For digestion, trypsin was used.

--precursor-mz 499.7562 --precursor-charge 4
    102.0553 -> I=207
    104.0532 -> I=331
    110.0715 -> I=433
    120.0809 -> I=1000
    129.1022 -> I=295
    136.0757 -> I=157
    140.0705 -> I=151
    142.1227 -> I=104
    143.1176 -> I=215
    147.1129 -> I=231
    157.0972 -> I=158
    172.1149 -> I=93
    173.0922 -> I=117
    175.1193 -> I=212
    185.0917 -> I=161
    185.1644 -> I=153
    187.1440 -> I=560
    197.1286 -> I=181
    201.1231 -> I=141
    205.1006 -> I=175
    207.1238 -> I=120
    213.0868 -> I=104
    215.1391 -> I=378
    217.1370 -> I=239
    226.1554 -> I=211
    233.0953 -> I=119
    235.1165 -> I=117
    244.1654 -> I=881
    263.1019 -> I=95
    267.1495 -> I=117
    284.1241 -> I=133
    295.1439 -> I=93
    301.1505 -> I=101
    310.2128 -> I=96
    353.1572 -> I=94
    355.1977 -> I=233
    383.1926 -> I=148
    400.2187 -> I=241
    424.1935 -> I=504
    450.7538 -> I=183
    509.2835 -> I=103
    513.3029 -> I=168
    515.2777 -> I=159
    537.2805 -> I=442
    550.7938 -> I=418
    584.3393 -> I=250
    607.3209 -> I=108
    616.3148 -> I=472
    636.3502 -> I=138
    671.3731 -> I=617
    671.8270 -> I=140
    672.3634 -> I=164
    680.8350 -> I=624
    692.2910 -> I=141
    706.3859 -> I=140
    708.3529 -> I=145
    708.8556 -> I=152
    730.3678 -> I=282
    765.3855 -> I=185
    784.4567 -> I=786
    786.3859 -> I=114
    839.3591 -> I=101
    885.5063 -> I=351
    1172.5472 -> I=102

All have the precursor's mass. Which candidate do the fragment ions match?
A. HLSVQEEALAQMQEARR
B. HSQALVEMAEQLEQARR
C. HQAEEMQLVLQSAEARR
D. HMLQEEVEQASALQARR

Answer: B
Matched ions (b and y): 1 for A, 13 for B, 1 for C and 2 for D.

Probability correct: 99%
Peak annotations: immonium E 102.06 | immonium M 104.05 | immonium H 110.07 | y1 175.12 | b3 353.16 | b7^2 383.19 | internal-SQAL 400.22 | b4 424.19 | y7^2 450.75 | a5 509.28 | y8^2 515.28 | b5 537.28 | y9^2 550.79 | y10^2 616.31 | b6 636.35 | y11-H2O^2 671.83 | y11^2 680.84 | y12^2 730.37 | b7 765.39